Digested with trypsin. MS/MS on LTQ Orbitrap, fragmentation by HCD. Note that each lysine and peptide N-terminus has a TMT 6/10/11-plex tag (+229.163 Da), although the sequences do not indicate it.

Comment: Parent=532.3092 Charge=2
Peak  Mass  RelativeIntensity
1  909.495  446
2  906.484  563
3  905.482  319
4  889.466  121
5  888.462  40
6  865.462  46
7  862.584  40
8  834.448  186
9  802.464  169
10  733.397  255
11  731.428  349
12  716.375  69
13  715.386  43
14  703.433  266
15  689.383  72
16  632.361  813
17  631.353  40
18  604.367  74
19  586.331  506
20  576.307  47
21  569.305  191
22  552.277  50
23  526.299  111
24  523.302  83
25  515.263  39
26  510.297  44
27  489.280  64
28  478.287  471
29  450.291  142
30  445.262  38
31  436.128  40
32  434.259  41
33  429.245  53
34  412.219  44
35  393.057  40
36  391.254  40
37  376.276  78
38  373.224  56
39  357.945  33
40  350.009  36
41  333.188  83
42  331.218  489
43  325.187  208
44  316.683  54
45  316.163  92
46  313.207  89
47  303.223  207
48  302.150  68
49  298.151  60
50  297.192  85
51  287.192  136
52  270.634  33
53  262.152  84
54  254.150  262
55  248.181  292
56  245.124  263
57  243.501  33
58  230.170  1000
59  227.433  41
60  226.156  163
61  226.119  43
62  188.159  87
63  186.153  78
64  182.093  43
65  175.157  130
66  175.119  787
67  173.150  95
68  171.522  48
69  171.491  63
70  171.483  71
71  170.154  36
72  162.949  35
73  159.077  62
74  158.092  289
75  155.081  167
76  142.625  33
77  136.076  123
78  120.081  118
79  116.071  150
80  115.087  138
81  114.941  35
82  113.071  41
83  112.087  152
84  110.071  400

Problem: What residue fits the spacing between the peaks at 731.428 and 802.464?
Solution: Taking the difference yields 71.036, in agreement with alanine (A), residue mass 71.037.

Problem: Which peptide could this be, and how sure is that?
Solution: TFPGVASR
Assignment confidence: 99%
Also possible: none

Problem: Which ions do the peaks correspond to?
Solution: 230.17 = tag ion | 632.36 = b4 | 175.12 = y1 | 586.33 = y6 | 331.22 = b1 | 478.29 = b2 | 731.43 = b5 | 158.09 = y1-NH3 | 703.43 = a5 | 245.12 = y2-NH3 | 254.15 = internal PGV | 733.40 = y7 | 325.19 = internal PGVA | 303.22 = a1 | 569.31 = y6-NH3 | 802.46 = b6 | 155.08 = internal PG | 112.09 = imm(R-NH3) | 450.29 = a2 | 120.08 = imm(F) | 316.16 = y3-NH3 | 262.15 = y2 | 333.19 = y3 | 523.30 = parent-H2O^2 | 604.37 = a4 | 716.38 = y7-NH3 | 302.15 = internal FPG | 489.28 = y5 | 159.08 = internal AS | 412.22 = internal PGVAS | 715.39 = y7-H2O

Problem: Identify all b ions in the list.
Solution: b1, b2, b4, b5 and b6.

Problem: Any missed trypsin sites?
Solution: Count: 0.

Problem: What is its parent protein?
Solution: Cell division cycle-associated protein 7 (CDCA7, Q9BWT1), residues 163 to 170.